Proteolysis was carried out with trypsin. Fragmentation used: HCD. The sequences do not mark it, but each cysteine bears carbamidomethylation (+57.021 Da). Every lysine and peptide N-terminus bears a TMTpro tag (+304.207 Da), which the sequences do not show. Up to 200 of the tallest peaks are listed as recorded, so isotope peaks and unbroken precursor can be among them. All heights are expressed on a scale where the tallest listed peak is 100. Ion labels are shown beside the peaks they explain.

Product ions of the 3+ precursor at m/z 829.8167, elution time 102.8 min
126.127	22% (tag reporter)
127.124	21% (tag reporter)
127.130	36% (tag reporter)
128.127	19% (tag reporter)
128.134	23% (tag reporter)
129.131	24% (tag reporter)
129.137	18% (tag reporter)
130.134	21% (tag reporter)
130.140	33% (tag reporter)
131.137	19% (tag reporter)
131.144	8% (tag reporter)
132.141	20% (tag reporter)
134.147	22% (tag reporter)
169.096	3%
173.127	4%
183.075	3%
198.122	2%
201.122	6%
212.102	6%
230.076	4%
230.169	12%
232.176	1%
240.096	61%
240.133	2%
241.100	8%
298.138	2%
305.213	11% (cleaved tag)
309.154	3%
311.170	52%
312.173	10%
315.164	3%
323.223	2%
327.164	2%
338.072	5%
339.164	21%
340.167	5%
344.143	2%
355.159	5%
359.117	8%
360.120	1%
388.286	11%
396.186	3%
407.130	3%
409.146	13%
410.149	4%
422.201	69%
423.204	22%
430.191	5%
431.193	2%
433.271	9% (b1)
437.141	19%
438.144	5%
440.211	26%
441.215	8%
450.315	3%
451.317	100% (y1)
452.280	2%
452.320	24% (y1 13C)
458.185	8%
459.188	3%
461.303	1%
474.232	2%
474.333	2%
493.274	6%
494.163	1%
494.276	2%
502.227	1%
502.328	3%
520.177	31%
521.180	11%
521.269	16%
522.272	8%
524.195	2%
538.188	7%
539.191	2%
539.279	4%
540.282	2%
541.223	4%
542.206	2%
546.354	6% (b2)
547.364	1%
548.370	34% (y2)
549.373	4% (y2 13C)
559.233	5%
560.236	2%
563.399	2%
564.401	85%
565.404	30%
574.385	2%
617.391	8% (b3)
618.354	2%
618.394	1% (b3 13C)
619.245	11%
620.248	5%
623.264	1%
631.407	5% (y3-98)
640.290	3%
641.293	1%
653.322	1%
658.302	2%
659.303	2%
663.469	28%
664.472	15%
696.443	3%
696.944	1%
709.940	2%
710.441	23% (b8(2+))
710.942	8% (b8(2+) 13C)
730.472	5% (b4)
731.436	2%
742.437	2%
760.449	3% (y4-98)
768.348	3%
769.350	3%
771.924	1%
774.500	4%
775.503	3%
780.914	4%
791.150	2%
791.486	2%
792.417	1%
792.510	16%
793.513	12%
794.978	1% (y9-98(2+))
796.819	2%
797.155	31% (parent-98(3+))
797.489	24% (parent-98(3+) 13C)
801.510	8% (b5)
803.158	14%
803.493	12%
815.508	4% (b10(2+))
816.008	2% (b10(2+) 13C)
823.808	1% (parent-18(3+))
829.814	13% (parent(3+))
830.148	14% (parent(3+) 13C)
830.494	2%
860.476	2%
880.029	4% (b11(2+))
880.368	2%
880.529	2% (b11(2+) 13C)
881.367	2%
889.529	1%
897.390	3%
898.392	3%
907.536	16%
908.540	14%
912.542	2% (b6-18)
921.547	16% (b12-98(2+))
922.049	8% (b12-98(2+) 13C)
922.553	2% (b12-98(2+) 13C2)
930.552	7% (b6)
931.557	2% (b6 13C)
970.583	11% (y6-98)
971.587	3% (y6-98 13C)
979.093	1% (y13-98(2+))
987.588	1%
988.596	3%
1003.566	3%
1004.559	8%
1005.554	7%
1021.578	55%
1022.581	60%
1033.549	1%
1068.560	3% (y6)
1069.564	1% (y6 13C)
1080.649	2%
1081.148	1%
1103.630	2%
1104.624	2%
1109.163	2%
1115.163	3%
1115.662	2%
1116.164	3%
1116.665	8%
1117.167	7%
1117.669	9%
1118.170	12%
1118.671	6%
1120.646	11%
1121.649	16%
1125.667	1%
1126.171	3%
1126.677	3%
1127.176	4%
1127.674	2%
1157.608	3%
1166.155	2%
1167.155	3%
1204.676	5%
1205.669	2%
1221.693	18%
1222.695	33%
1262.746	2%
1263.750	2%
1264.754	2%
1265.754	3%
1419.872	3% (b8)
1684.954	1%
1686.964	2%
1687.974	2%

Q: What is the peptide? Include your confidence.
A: QLALAEGKPIET(ph)PK, probability 0.99